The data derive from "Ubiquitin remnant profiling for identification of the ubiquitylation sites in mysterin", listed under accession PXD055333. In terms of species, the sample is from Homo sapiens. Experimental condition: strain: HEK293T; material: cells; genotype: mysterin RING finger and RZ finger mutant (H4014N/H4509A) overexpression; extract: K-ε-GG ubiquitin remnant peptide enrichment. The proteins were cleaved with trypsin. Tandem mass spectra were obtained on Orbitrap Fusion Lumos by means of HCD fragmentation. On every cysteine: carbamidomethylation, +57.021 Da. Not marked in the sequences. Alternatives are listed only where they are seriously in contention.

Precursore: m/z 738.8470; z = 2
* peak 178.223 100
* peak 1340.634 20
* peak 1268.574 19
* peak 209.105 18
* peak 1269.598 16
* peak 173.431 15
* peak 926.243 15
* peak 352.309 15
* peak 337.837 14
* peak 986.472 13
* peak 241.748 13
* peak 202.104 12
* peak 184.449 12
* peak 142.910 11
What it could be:
#1 HACSSIIK[GG]MCR (confidence 60%)
Fragment ions: 209.105 -> b2, 1268.574 -> y9